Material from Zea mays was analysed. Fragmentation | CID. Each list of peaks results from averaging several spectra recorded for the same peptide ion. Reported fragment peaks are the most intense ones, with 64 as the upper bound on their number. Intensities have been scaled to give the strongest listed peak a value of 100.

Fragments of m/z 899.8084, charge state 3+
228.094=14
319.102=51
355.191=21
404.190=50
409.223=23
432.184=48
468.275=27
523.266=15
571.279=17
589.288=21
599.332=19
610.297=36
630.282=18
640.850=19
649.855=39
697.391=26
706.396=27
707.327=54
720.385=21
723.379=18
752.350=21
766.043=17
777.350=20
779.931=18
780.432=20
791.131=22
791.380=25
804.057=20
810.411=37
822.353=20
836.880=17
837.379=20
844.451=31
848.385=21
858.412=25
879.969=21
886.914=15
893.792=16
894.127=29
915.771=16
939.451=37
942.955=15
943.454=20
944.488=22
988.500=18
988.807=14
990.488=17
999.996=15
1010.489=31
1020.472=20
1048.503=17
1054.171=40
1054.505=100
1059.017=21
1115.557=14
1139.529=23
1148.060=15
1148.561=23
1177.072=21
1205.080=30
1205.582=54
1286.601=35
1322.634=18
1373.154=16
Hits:
- (+42.01)-AQILLHGTLHATIFEAESLSNPHR (confidence 99%)
PTMs: acetylation on the N-terminus
Chemical formula: C120H189N35O36
Calculated mass: 2696.4034 Da
Intensity explained: 39%
From protein: Phospholipase D alpha 1 (PLD1, Q43270)
Protein positions: 2-25
Species: Zea mays
Order taken from the database: A1-I3, G7-A11, P22-R24
Marked peaks:
355.191 → b3
409.223 → y3
468.275 → b4
523.266 → y4
599.332 → b11++
610.297 → y5
640.850 → b12-H2O++
649.855 → b12++
697.391 → b13-H2O++
706.396 → b13++
723.379 → y6
779.931 → b14++
780.432 → b14++ isotope
810.411 → y7
844.451 → b15++
879.969 → b16++
893.792 → p-H2O+++
894.127 → p-NH3+++
939.451 → y8
944.488 → b17++
990.488 → y18++
1010.489 → y9
1059.017 → y19++
1115.557 → y20++
1139.529 → y10
1286.601 → y11